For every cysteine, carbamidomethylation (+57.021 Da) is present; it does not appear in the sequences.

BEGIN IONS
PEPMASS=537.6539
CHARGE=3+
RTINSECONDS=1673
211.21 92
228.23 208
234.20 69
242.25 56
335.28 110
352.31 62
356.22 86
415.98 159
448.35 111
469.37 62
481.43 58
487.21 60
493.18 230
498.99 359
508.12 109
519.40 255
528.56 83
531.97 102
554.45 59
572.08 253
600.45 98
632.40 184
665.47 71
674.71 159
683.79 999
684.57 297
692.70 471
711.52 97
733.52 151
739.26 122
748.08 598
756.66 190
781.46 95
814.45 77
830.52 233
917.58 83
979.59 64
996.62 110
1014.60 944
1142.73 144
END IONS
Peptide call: VQQIKPSPTLAITSK [0.99]
PTMs: none; Elemental formula: C72H127N19O22; Mass error: -0.3 ppm; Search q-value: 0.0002; Neutral mass: 1609.940 Da
Assigned peaks:
b2-NH3 211.21
b2 228.23
y2 234.20
y3 335.28
b3 356.22
y8++ 415.98
y4 448.35
b4 469.37
b9-H2O++ 481.43
y10-H2O++ or y14-H2O+++ 498.99
y10++ 508.12
y5 519.40
precursor-H2O+++ 531.97
y11++ 572.08
y6 632.40
y13++ 692.70
y7 733.52
y14++ 756.66
b7 781.46
y8 830.52
y9 917.58
b9 979.59
y10-H2O 996.62
y10 1014.60
y11 1142.73

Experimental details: Sample conditions: run type: fraction series; organism: Candidatus Nanohaloarchaeum antarcticus with Halorubrum lacusprofundi (enrichment co-culture); material: cells (whole cell protein extract); extract: SDS-PAGE gel slice, in-gel trypsin digest; fraction: gel slice below 52 kDa. Digestion of the proteins employed trypsin. Instrument used: Orbitrap Fusion Lumos. Fragment masses are of low resolution, good to about 0.5 m/z.